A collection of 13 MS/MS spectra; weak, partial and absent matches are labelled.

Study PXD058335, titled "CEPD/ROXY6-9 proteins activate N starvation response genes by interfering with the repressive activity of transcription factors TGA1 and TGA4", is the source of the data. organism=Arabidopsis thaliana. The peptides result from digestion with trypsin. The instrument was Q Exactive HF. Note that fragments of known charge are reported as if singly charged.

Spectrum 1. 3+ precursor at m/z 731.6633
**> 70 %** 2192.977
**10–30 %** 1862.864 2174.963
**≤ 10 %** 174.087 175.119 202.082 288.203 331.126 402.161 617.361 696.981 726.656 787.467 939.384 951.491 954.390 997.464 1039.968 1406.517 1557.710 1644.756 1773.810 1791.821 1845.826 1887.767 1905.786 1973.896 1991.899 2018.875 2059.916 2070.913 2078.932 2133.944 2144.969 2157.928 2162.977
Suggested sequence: none found

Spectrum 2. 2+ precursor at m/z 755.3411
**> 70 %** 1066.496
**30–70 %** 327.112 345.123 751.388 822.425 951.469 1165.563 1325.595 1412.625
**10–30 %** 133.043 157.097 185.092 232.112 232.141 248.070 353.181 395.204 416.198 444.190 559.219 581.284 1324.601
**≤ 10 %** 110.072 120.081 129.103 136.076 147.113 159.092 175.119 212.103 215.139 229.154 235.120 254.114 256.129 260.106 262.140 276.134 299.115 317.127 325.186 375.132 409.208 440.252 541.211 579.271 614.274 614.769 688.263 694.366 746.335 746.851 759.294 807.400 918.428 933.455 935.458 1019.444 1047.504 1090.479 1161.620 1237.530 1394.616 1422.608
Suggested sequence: PSC(cam)VDEAGLWYGR
Probability correct: 0.99
Alternative assignments: none found
Fragment assignments: 175.119: y1 +R, 232.141: y2 +G, 395.204: y3 +Y, 581.284: y4 +W, 694.366: y5 +L, 751.388: y6 +G, 822.425: y7 +A, 951.469: y8 +E, 1066.496: y9 +D, 1165.563: y10 +V, 1325.595: y11 +C(cam), 1412.625: y12 +S, 185.092: b2 +PS, 345.123: b3 +C(cam), 444.190: b4 +V, 559.219: b5 +D, 688.263: b6 +E, 759.294: b7 +A, 933.455: y8-H2O, 1394.616: y12-H2O, 327.112: b3-H2O, 541.211: b5-H2O, 157.097: a2, 317.127: a3, 416.198: a4, 746.335: prec-H2O(2+), 232.112: int. C(cam)V-CO, 248.070: int. SC(cam), 260.106: int. C(cam)V, 375.132: int. C(cam)VD, 133.043: immonium C(cam), 136.076: immonium Y, 159.092: immonium W

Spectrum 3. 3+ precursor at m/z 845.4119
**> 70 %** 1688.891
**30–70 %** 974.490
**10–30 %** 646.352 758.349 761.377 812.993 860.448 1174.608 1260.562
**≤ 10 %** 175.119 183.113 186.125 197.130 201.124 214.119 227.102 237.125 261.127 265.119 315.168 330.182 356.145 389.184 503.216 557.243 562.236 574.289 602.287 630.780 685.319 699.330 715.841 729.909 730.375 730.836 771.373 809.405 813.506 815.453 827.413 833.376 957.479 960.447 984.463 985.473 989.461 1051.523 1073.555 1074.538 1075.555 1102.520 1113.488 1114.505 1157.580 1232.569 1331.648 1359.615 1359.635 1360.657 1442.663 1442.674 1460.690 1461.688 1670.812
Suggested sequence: SKADC(cam)PVPEEFVTVNVDGSVLDR at M+1
Probability correct: 0.99
Alternative assignments: none found
Fragment assignments: 175.119: y1 +R, 646.352: y6, 761.377: y7 +D, 860.448: y8 +V, 974.490: y9 +N, 1073.555: y10 +V, 1174.608: y11 +T, 562.236: b5, 758.349: b7 +PV, 1113.488: b10 +PEE, 557.243: b10(2+), 1260.562: b11 +F, 630.780: b11(2+), 1359.615: b12 +V, 1460.690: b13 +T, 730.836: b13(2+), 315.168: y6-NH3(2+), 957.479: y9-NH3, 1157.580: y11-NH3, 1442.663: b13-H2O, 771.373: b14-H2O(2+), 1232.569: a11, 183.113: int. VT-H2O, 186.125: int. VN-CO, 197.130: int. PV, 201.124: int. VT, 214.119: int. VN, 227.102: int. PE, 356.145: int. PEE, 503.216: int. PEEF, 699.330: int. PVPEEF, 1461.688: b13 M+1

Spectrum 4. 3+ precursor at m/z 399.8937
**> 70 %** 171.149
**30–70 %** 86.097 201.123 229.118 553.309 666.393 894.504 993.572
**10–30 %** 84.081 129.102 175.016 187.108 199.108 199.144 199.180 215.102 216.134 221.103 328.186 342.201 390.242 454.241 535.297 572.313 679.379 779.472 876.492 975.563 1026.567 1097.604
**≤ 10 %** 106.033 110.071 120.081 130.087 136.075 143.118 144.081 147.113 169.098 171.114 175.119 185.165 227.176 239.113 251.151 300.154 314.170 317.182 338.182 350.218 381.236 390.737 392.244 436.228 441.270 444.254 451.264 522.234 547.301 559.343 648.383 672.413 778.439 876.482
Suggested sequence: VEHALIGIW(diox)K
Probability correct: 0.35
Alternative assignments: none found
Fragment assignments: 147.113: y1 +K, 535.297: y4 +GIW(diox), 648.383: y5 +I, 381.236: y6(2+) +L, 229.118: b2 +VE, 129.102: y1-H2O, 130.087: y1-NH3, 201.123: a2, 338.182: a3, 84.081: immonium K-NH3, 86.097: immonium L/I, 110.071: immonium H

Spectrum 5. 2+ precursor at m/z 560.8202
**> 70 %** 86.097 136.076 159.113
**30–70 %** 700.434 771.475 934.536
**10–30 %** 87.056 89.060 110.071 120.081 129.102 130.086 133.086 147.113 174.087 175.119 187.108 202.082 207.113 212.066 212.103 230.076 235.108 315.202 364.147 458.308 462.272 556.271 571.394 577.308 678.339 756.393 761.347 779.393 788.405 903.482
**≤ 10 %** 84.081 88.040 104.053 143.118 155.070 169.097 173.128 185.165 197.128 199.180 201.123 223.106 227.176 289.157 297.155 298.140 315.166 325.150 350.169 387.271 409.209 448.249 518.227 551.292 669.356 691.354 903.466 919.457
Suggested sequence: SVYAEIALVR
Probability correct: 0.99
Alternative assignments: none found
Fragment assignments: 175.119: y1 +R, 387.271: y3 +LV, 458.308: y4 +A, 571.394: y5 +I, 700.434: y6 +E, 771.475: y7 +A, 934.536: y8 +Y, 187.108: b2 +SV, 350.169: b3 +Y, 169.097: b2-H2O, 159.113: a2, 207.113: int. YA-CO, 235.108: int. YA, 364.147: int. YAE, 86.097: immonium L/I, 136.076: immonium Y

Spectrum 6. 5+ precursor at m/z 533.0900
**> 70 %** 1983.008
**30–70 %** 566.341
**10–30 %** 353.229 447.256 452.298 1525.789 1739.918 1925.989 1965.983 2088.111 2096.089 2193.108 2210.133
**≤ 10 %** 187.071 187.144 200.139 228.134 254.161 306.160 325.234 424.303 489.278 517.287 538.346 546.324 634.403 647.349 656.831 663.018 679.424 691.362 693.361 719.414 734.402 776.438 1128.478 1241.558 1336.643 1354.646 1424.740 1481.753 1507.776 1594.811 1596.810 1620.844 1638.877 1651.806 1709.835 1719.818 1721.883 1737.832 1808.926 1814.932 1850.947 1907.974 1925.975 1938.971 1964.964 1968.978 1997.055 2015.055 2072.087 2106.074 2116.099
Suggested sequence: unassigned

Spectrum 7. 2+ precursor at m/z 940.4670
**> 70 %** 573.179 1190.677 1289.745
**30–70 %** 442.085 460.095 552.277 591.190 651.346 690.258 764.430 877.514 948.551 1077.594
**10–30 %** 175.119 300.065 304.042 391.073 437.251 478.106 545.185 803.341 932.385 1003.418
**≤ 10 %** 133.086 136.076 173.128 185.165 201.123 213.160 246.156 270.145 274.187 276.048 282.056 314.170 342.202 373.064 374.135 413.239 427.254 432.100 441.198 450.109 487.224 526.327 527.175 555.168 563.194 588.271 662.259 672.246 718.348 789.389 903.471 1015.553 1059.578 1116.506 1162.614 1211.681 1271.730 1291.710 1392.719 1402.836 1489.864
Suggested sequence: C(pyrocam)C(cam)SSIVLEALIVDYVR
Probability correct: 0.90
Alternative assignments: none found
Fragment assignments: 175.119: y1 +R, 274.187: y2 +V, 437.251: y3 +Y, 552.277: y4 +D, 651.346: y5 +V, 764.430: y6 +I, 877.514: y7 +L, 948.551: y8 +A, 1077.594: y9 +E, 1190.677: y10 +L, 1289.745: y11 +V, 1402.836: y12 +I, 1489.864: y13 +S, 304.042: b2 +C(pyrocam)C(cam), 391.073: b3 +S, 478.106: b4 +S, 591.190: b5 +I, 690.258: b6 +V, 803.341: b7 +L, 932.385: b8 +E, 1003.418: b9 +A, 1116.506: b10 +L, 1059.578: y9-H2O, 1271.730: y11-H2O, 373.064: b3-H2O, 460.095: b4-H2O, 573.179: b5-H2O, 672.246: b6-H2O, 276.048: a2, 450.109: a4, 563.194: a5, 662.259: a6, 173.128: int. SI-CO, 185.165: int. IV-CO, 201.123: int. SI, 213.160: int. IV, 314.170: int. LEA, 342.202: int. VLE, 413.239: int. VLEA, 427.254: int. LEAL, 136.076: immonium Y

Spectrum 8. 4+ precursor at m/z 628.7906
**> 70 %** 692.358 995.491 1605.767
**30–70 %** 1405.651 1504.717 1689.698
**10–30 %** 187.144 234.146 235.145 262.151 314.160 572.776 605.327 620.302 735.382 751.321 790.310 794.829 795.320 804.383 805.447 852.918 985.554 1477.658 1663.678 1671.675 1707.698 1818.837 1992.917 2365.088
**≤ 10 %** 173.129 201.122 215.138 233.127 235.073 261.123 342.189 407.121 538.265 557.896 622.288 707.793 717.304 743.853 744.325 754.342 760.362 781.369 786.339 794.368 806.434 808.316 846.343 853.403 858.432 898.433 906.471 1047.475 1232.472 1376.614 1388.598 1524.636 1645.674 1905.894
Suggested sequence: no reliable match

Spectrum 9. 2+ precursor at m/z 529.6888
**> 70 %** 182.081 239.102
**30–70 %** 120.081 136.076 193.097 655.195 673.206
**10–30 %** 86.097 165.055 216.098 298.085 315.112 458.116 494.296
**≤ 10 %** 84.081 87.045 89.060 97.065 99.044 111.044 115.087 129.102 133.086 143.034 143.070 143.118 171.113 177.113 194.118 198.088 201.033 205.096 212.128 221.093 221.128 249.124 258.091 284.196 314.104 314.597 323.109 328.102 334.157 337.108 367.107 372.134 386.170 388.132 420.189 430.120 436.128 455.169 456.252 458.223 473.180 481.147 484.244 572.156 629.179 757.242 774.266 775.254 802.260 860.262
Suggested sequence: C(pyrocam)GPC(cam)NTFGY
Probability correct: 0.75
Alternative assignments: none found
Fragment assignments: 182.081: y1 +Y, 239.102: y2 +G, 386.170: y3 +F, 201.033: b2 +C(pyrocam)G, 298.085: b3 +P, 458.116: b4 +C(cam), 572.156: b5 +N, 673.206: b6 +T, 221.093: y2-H2O, 655.195: b6-H2O, 802.260: b7-H2O, 860.262: b8-NH3, 430.120: a4, 198.088: int. NT-H2O, 205.096: int. FG, 216.098: int. NT, 221.128: int. TF-CO, 249.124: int. TF, 258.091: int. PC(cam), 315.112: int. GPC(cam), 372.134: int. PC(cam)N, 420.189: int. NTFG, 473.180: int. PC(cam)NT, 120.081: immonium F, 136.076: immonium Y

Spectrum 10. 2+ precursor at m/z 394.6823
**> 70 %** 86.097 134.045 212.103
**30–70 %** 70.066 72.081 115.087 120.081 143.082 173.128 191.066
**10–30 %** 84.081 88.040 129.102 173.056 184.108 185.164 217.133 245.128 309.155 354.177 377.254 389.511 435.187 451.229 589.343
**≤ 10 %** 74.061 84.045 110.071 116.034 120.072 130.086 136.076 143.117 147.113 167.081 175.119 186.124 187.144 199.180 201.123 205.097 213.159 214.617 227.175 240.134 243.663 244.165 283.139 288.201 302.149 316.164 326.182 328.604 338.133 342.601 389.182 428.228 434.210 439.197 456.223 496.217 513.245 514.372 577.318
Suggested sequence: AAPNPFGD
Probability correct: 0.99
Alternative assignments: none found
Fragment assignments: 134.045: y1 +D, 191.066: y2 +G, 338.133: y3 +F, 435.187: y4 +P, 143.082: b2 +AA, 240.134: b3 +P, 354.177: b4 +N, 451.229: b5 +P, 116.034: y1-H2O, 173.056: y2-H2O, 115.087: a2, 326.182: a4, 184.108: int. PN-CO, 205.097: int. FG, 212.103: int. PN, 217.133: int. PF-CO, 245.128: int. PF, 283.139: int. APN, 302.149: int. PFG, 309.155: int. PNP, 456.223: int. PNPF, 513.245: int. PNPFG, 70.066: immonium P, 88.040: immonium D, 120.081: immonium F

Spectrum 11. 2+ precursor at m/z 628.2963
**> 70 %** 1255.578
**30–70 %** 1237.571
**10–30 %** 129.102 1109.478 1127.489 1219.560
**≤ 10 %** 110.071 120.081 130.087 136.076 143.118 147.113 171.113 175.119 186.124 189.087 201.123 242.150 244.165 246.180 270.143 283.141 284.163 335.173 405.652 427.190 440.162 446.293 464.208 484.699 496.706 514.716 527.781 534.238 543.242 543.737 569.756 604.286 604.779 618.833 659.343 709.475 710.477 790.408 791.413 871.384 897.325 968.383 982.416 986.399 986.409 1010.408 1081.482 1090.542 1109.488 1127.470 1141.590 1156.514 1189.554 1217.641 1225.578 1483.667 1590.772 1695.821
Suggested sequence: VAVDGQSDSIVK with a calcium ion in place of two protons (+37.947 Da); the site is not settled
Probability correct: 0.90
Alternative assignments: none found
Fragment assignments: 147.113: y1 +K, 246.180: y2 +V, 446.293: y4 +SI, 871.384: y8, 986.409: y9 +D, 543.242: y10(2+) +V, 1156.514: y11 +A, 171.113: b2 +VA, 897.325: b9, 1010.408: b10 +I, 1109.478: b11 +V, 129.102: y1-H2O, 130.087: y1-NH3, 427.190: y8-H2O(2+), 484.699: y9-H2O(2+), 534.238: y10-H2O(2+), 569.756: y11-H2O(2+), 143.118: a2, 982.416: a10, 1081.482: a11, 1255.578: prec

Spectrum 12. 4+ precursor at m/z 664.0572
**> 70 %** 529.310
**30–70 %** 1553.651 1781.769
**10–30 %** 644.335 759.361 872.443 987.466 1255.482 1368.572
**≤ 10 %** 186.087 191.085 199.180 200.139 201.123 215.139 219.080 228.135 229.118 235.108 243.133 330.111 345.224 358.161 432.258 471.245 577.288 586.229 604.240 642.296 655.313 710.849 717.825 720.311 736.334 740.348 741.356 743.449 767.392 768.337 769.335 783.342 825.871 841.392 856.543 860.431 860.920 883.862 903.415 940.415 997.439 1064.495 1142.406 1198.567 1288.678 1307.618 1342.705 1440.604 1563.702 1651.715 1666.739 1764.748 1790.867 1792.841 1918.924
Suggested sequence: MSEGQAMQAGELIANLDLDDPSAVR with a sodium ion in place of a proton (+21.982 Da) (unlocalised)
Probability correct: 0.90
Alternative assignments: none found
Fragment assignments: 345.224: y3 +AVR, 432.258: y4 +S, 529.310: y5 +P, 644.335: y6 +D, 759.361: y7 +D, 872.443: y8 +L, 987.466: y9 +D, 860.431: y16(2+), 1790.867: y17 +A, 1918.924: y18 +Q, 219.080: b2 +MS, 604.240: b6, 1142.406: b11, 1255.482: b12 +L, 1368.572: b13 +I, 1553.651: b15 +AN, 1666.739: b16 +L, 1781.769: b17 +D, 741.356: y7-H2O, 330.111: b3-H2O, 586.229: b6-H2O, 1764.748: b17-NH3, 191.085: a2, 186.087: int. GQ, 200.139: int. NL-CO, 201.123: int. LD-CO, 228.135: int. NL, 229.118: int. LD

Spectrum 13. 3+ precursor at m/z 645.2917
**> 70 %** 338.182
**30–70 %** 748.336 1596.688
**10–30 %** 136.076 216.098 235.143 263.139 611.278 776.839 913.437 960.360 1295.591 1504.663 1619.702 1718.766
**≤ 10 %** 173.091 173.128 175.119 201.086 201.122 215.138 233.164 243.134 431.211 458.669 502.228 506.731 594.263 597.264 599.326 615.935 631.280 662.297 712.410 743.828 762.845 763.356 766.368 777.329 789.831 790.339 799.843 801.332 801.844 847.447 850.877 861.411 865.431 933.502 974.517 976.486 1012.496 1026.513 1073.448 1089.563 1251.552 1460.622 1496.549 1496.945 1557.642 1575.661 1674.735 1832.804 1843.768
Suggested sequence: TNVDYTIDLLHASDYR with a calcium ion in place of two protons (+37.947 Da) (unlocalised)
Probability correct: 0.90
Alternative assignments: none found
Fragment assignments: 175.119: y1 +R, 338.182: y2 +Y, 611.278: y5 +ASD, 748.336: y6 +H, 861.411: y7 +L, 431.211: y7(2+), 1504.663: y12, 1619.702: y13 +D, 1718.766: y14 +V, 1832.804: y15 +N, 216.098: b2 +TN, 960.360: b8, 1073.448: b9 +L, 662.297: b11(2+) +LH, 1596.688: b14 +ASD, 743.828: y12-H2O(2+), 801.844: y13-NH3(2+), 850.877: y14-H2O(2+), 789.831: b14-H2O(2+), 790.339: b14-NH3(2+), 215.138: int. TI, 136.076: immonium Y